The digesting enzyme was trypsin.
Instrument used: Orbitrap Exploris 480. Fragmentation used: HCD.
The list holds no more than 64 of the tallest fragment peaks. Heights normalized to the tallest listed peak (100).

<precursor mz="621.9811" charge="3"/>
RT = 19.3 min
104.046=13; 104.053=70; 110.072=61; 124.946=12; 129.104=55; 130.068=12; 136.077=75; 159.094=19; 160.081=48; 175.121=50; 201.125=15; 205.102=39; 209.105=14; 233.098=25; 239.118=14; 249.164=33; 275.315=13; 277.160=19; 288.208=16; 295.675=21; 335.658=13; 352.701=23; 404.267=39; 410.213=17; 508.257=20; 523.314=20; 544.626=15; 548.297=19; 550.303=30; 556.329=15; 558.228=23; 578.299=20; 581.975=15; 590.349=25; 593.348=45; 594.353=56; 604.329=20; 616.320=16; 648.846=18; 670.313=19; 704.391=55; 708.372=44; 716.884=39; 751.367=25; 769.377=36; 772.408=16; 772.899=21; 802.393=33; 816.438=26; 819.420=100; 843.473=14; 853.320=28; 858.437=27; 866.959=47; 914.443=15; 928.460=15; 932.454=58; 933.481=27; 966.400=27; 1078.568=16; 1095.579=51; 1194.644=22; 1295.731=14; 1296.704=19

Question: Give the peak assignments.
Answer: 175.121 is y1 +R; 404.267 is y3 +TK; 590.349 is y4 +W; 295.675 is y4 2+; 704.391 is y5 +N; 352.701 is y5 2+; 819.420 is y6 +D; 410.213 is y6 2+; 1095.579 is y8 +YI; 548.297 is y8 2+; 1194.644 is y9 +V; 716.884 is y11 2+ +HT; 816.438 is y13 2+ +AQ; 544.626 is y13 3+; 866.959 is y14 2+ +T; 233.098 is b2 +MT; 670.313 is b6; 335.658 is b6 2+; 769.377 is b7 +V; 932.454 is b8 +Y; 802.393 is y6-NH3; 1078.568 is y8-NH3; 708.372 is y11-NH3 2+; 772.408 is y12-NH3 2+; 858.437 is y14-NH3 2+; 751.367 is b7-H2O; 914.443 is b8-H2O; 205.102 is a2; 616.320 is prec-NH3 3+; 201.125 is internal-TV; 239.118 is internal-HT; 249.164 is internal-YI-CO; 277.160 is internal-YI; 104.053 is Imm-M; 110.072 is Imm-H; 136.077 is Imm-Y; 159.094 is Imm-W

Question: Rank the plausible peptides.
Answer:
1) MTAQHTVYIDNWTKR	0.99